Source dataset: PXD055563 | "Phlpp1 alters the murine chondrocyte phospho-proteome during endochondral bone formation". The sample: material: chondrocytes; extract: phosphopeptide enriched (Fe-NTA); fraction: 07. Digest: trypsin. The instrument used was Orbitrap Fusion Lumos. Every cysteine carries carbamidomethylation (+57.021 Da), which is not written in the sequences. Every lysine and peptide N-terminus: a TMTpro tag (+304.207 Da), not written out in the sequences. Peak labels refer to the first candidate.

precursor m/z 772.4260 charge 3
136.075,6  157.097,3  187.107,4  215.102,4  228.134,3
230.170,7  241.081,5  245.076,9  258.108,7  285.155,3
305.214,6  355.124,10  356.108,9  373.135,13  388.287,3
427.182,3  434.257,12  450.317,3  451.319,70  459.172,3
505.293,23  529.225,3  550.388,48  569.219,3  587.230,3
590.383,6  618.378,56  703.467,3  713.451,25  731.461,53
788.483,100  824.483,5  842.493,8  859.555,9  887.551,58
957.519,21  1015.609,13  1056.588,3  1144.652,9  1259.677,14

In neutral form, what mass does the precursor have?
2314.256 Da; that is (m/z − 1.00728) times 3.

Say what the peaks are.
| m/z | ion |
|---|---|
| 136.075 | imm Y |
| 157.097 | int. GV |
| 187.107 | int. DV-CO |
| 215.102 | int. DV |
| 228.134 | int. VQ |
| 245.076 | int. ED |
| 258.108 | int. QE |
| 285.155 | int. GVQ |
| 305.214 | intact tag |
| 355.124 | int. QED-H2O |
| 373.135 | int. QED |
| 434.257 | b(1) |
| 451.319 | y(1) |
| 459.172 | int. EDVD |
| 505.293 | b(2) |
| 550.388 | y(2) |
| 590.383 | a(3) |
| 618.378 | b(3) |
| 703.467 | a(4) |
| 713.451 | y(3) |
| 731.461 | b(4) |
| 788.483 | b(5) |
| 824.483 | y(4)-H2O |
| 842.493 | y(4) |
| 859.555 | a(6) |
| 887.551 | b(6) |
| 957.519 | y(5) |
| 1015.609 | b(7) |
| 1056.588 | y(6) |
| 1144.652 | b(8) |
| 1259.677 | b(9) |

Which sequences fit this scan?
EALLGVQEDVDEYVK
ID confidence: secure, 99%
Alternative assignments: nothing close

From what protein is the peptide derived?
Reticulocalbin-2 (Rcn2, Q8BP92), residues 45 to 59.

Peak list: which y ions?
y1, y2, y3, y4, y5 and y6.

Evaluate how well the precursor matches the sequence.
Since the calculated m/z is 772.4257, the error works out to +0.4 ppm.

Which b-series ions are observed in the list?
b1, b2, b3, b4, b5, b6, b7, b8 and b9.